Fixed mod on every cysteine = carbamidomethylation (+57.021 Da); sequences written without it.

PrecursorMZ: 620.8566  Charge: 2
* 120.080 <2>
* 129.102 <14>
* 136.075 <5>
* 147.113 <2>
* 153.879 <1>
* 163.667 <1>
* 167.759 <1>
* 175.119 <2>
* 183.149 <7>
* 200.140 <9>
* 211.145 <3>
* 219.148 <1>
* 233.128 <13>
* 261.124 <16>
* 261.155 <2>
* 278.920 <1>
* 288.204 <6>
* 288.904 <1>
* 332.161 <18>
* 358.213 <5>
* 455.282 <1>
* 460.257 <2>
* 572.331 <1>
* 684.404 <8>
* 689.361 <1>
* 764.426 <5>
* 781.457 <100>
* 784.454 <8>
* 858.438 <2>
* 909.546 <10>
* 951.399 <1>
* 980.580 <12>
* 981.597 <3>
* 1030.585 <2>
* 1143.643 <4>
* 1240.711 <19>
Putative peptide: PYAKPPLGELR
Match confidence: 0.70
Runners-up: PYAKPPIGELR (0.30)
Leucine and isoleucine cannot be told apart here.
Fragment ions (top candidate):
136.075 → immonium Y
175.119 → y1
183.149 → int PL-CO
200.140 → int AK
211.145 → int PL
233.128 → a2
261.124 → b2
288.204 → y2
332.161 → b3
455.282 → y8++
460.257 → b4
572.331 → y10++
684.404 → y6
764.426 → y7-NH3
781.457 → y7
909.546 → y8
980.580 → y9
1143.643 → y10
1240.711 → precursor

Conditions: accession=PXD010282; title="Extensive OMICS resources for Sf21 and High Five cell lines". The study's record names Spodoptera frugiperda and Trichoplusia ni. Recorded for this sample: strain: High Five; material: cells; extract: tryptic peptides, high pH reversed-phase prefractionated; method: MaxQuant Andromeda peak list, HCD FTMS. Digestion: trypsin. Where isotope peaks gave a fragment's charge, it was converted to its singly charged m/z.